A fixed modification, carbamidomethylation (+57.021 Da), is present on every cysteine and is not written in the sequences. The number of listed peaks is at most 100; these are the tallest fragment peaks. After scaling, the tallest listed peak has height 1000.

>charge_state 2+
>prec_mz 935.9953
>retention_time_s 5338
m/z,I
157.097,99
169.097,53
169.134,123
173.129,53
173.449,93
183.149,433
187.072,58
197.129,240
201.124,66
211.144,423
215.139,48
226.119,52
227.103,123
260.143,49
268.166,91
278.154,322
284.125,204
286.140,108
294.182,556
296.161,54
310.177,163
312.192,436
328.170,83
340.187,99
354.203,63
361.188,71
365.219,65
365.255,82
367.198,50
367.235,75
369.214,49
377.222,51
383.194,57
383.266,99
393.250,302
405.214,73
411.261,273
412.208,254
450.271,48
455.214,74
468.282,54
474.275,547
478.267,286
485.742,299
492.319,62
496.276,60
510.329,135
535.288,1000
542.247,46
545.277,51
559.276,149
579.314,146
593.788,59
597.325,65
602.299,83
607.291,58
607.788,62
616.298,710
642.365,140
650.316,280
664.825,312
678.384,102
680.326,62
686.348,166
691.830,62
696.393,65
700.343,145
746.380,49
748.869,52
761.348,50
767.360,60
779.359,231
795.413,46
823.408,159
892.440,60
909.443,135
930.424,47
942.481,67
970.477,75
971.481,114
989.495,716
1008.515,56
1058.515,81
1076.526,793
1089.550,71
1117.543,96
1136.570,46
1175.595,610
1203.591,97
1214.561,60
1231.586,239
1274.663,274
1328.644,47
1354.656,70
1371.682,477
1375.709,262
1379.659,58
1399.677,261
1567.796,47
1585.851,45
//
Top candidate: VGEPLTVVSPIEDGPAYK
ID confidence: secure
Monoisotopic mass: 1869.9724 Da
Error: +2.0 ppm
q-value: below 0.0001
From protein: Peptidase, S41 family (ctpA, D5RD53)
Protein positions: 126-143
Neutral mass: 1869.976 Da
Order not shown by the fragments: V1-G2, P15-A16, Y17-K18
Fragment matches:
535.288: y5
1076.526: y10
989.495: y9
1175.595: y11
294.182: int(PLT-H2O)
312.192: int(PLT)
478.267: y4
650.316: y6
1274.663: y12
411.261: int(PLTV)
1375.709: y13
779.359: y7
284.125: int(GEP)
310.177: y2
579.314: b6-H2O
510.329: int(PLTVV)
971.481: y9-H2O
286.140: b3
678.384: b7-H2O
157.097: b2
340.187: int(EPL)
1058.515: y10-H2O
455.214: int(PIED)
696.393: b7
597.325: b6
496.276: b5
892.440: y8
383.194: b4
468.282: a5
226.119: int(GPA)
761.348: y7-H2O
1585.851: y15
Probably mixed in: RPMIGMHFFNPAPVMK/2 at m/z 936.97, with y2 278.154, y3 377.222, y4 474.275, y6 642.365, b6 686.348, b7 823.408, b8 970.477, b9 1117.543, b10 1231.586, b11 1328.644, b12 1399.677

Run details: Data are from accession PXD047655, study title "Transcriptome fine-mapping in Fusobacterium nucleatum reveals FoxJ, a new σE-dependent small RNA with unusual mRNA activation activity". The biological source of the sample is Fusobacterium nucleatum subsp. nucleatum ATCC 23726. Sample details: strain: ATCC 23726; material: cells; genome: NZ_CP028109.1. The digest was prepared with trypsin. Note that the data were acquired on Orbitrap Fusion with HCD fragmentation.